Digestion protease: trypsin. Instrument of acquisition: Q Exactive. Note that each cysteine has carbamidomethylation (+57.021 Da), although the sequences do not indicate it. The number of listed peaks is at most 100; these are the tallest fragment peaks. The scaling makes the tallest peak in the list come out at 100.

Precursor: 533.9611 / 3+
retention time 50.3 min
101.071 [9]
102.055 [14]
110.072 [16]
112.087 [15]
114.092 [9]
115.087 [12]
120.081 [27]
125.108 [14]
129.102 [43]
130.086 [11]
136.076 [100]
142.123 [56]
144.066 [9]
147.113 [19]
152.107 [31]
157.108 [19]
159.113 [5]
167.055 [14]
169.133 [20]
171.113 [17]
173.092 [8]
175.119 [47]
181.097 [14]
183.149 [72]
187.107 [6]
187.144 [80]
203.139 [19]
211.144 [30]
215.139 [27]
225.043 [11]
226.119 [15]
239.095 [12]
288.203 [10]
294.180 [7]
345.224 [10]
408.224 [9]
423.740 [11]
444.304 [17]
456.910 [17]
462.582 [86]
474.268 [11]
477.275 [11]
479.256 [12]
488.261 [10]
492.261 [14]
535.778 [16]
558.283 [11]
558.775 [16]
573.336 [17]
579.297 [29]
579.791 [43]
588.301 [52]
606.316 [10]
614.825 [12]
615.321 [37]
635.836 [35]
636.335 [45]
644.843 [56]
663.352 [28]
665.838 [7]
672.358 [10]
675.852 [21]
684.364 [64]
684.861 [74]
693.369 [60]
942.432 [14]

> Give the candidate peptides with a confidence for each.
{"LTPLAEEMRDRLR": "high, 99%"}

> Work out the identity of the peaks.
{"immonium E": 102.06, "immonium R-NH3": 112.09, "y1-H2O": 157.11, "y1": 175.12, "internal-PL-CO": 183.15, "a2": 187.14, "internal-PL": 211.14, "b2": 215.14, "y2": 288.20, "b3-H2O": 294.18, "y6 2+": 423.74, "y3": 444.30, "y11 3+": 462.58, "y7-H2O 2+": 479.26, "y7 2+": 488.26, "y9-H2O 2+": 579.30, "y9-NH3 2+": 579.79, "y9 2+": 588.30, "y10-H2O 2+": 635.84, "y10-NH3 2+": 636.34, "y10 2+": 644.84, "y11-H2O 2+": 684.36, "y11-NH3 2+": 684.86, "y11 2+": 693.37}